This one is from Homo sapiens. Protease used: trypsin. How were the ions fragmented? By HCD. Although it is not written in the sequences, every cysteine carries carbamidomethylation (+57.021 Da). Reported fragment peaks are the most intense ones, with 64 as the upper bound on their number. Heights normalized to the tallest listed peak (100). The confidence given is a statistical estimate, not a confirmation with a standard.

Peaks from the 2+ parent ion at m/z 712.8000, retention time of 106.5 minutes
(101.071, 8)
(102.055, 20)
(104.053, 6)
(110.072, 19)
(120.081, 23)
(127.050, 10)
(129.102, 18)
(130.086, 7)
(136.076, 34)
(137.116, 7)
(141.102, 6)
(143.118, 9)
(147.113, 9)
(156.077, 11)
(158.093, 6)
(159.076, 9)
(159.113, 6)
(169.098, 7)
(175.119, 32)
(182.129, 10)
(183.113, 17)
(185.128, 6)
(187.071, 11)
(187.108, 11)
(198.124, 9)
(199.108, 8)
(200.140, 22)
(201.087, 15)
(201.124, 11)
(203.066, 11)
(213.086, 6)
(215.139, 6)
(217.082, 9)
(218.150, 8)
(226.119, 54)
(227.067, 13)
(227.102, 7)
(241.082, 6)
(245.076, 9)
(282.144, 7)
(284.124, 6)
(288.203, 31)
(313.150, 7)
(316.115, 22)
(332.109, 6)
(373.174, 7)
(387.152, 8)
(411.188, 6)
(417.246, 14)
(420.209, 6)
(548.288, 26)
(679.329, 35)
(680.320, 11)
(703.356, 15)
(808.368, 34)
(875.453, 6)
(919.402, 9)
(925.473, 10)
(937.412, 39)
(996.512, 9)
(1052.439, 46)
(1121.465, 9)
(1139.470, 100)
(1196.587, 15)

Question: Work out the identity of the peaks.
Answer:
102.055	immonium E
104.053	immonium M
158.093	y1-NH3
159.076	a2
159.113	int SV-CO
169.098	int SV-H2O
175.119	y1
187.071	b2
187.108	int SV
203.066	int SD
217.082	int DE-CO
227.067	int DE-H2O
245.076	int DE
288.203	y2
332.109	int SDE
373.174	b4
417.246	y3
548.288	y4
679.329	y5
808.368	y6
919.402	y7-H2O
937.412	y7
1052.439	y8
1121.465	y9-H2O
1139.470	y9

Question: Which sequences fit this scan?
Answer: [Acetyl]-GSVSDEEMMELR (very likely, 90%)

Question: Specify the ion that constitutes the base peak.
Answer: m/z 1139.470 represents y9, namely the last 9 residues (SDEEMMELR), charge 1+.